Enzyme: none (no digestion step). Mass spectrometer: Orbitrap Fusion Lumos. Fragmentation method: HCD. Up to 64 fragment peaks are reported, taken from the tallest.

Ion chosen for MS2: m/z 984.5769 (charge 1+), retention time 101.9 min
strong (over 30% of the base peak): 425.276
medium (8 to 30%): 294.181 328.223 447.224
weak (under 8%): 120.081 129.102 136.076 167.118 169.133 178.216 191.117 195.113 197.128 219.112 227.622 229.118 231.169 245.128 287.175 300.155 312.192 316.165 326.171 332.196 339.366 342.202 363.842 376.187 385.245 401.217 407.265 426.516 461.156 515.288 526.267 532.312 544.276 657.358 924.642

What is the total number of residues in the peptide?
The peptide is 9 residues long.

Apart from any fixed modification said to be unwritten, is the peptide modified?
No reportable modification.

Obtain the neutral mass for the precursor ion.
Taking the proton mass 1.00728 off the m/z and then multiplying by 1 gives 983.570 Da.

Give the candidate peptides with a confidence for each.
FAIDLPPVI (prob. 0.99)

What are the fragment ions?
y2 (231.169), y3 (328.223), y4 (425.276), b2 (219.112), b3 (332.196), b4 (447.224), b6 (657.358), y4-H2O (407.265), a2 (191.117), int(PP-CO) (167.118), int(PV-CO) (169.133), int(PP) (195.113), int(PV) (197.128), int(ID) (229.118), int(PPV) (294.181), int(AID) (300.155), int(DLP) (326.171), int(IDL) (342.202), imm(F) (120.081)

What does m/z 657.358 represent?
The peak at m/z 657.358 comes from b6, that is, the first 6 residues (FAIDLP), charge 1+.

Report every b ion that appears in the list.
b2, b3, b4 and b6.

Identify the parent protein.
Protein phosphatase 1 regulatory subunit 3C (PPP1R3C, Q9UQK1), residues 218 to 226.